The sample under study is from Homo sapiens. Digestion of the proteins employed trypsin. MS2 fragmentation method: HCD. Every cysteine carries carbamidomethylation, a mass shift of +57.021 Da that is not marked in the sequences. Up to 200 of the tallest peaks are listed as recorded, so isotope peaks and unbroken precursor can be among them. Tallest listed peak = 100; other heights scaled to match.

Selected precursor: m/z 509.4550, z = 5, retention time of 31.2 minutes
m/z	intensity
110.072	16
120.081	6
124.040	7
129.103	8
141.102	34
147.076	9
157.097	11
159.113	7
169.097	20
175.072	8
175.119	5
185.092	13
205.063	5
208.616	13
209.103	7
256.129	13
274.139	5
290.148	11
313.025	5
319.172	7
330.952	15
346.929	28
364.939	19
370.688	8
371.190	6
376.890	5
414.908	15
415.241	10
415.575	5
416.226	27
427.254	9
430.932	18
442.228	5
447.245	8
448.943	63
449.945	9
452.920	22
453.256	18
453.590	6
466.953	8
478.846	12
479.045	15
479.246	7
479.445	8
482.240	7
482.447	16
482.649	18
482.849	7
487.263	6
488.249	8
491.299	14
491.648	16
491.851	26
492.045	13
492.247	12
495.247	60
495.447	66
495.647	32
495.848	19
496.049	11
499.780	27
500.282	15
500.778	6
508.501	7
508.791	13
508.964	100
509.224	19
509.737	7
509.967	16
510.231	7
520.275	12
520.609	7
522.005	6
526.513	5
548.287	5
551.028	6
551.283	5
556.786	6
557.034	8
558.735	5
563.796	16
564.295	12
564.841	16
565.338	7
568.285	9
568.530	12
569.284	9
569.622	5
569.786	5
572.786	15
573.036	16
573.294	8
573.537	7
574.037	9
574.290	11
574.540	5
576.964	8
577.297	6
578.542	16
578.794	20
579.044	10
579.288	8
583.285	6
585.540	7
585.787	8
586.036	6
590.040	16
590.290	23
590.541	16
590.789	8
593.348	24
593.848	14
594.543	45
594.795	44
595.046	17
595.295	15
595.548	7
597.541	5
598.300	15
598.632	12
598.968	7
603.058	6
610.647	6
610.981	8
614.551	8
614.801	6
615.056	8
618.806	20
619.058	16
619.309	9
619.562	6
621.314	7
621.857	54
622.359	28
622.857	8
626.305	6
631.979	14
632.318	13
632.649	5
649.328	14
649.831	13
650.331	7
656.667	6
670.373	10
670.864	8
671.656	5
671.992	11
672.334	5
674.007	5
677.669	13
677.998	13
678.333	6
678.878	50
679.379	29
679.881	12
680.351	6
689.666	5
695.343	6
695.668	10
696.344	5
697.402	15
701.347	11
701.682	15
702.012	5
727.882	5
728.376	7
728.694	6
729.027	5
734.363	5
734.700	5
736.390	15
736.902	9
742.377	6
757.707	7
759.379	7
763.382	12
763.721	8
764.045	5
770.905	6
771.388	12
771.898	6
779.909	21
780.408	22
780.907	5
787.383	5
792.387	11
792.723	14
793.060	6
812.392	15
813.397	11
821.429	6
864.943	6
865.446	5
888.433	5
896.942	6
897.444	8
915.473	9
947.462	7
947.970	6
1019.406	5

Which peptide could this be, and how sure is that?
APSSVAHTSM(ox)SDNGGFKRPLAPSGR
Chance of being right: 0.99

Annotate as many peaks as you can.
| m/z | ion |
|---|---|
| 110.072 | H immonium |
| 120.081 | F immonium |
| 141.102 | a2 |
| 169.097 | b2 |
| 175.119 | y1 |
| 208.616 | y4(2+) |
| 256.129 | b3 |
| 274.139 | internal SSV |
| 319.172 | y3 |
| 371.190 | internal PSSV |
| 376.890 | y10(3+) |
| 414.908 | y12(3+) |
| 415.241 | y12(3+) M+1 |
| 415.575 | y12(3+) M+2 |
| 416.226 | y4 |
| 427.254 | y8(2+) |
| 442.228 | b5 |
| 452.920 | y13(3+) |
| 453.256 | y13(3+) M+1 |
| 453.590 | y13(3+) M+2 |
| 487.263 | y5 |
| 491.299 | y9(2+) |
| 495.247 | b6-H2O |
| 520.275 | y15(3+) |
| 520.609 | y15(3+) M+1 |
| 564.841 | y10(2+) |
| 565.338 | y10(2+) M+1 |
| 569.284 | y16(3+) |
| 569.622 | y16(3+) M+1 |
| 579.288 | internal PSSVAH |
| 593.348 | y11(2+) |
| 593.848 | y11(2+) M+1 |
| 598.300 | y17(3+) |
| 598.632 | y17(3+) M+1 |
| 598.968 | y17(3+) M+2 |
| 621.857 | y12(2+) |
| 622.359 | y12(2+) M+1 |
| 622.857 | y12(2+) M+2 |
| 631.979 | y18(3+) |
| 632.318 | y18(3+) M+1 |
| 632.649 | y18(3+) M+2 |
| 670.373 | y13-NH3(2+) |
| 677.669 | y19(3+) |
| 677.998 | y19(3+) M+1 |
| 678.333 | y19(3+) M+2 |
| 678.878 | y13(2+) |
| 679.379 | y13(2+) M+1 |
| 679.881 | y13(2+) M+2 |
| 697.402 | y7 |
| 701.347 | y20(3+) |
| 701.682 | y20(3+) M+1 |
| 702.012 | y20(3+) M+2 |
| 727.882 | y14-NH3(2+) |
| 734.363 | y21(3+) |
| 734.700 | y21(3+) M+1 |
| 736.390 | y14(2+) |
| 742.377 | b22(3+) |
| 763.382 | y22(3+) |
| 763.721 | y22(3+) M+1 |
| 770.905 | y15-H2O(2+) |
| 771.388 | b23(3+) |
| 779.909 | y15(2+) |
| 780.408 | y15(2+) M+1 |
| 780.907 | y15(2+) M+2 |
| 792.387 | y23(3+) |
| 792.723 | y23(3+) M+1 |
| 793.060 | y23(3+) M+2 |
| 864.943 | y17-CH4SO(2+) |
| 865.446 | y17-CH4SO(2+) M+1 |
| 888.433 | y17-NH3(2+) |
| 896.942 | y17(2+) |
| 897.444 | y17(2+) M+1 |
| 915.473 | y18-CH4SO(2+) |
| 947.462 | y18(2+) |
| 947.970 | y18(2+) M+1 |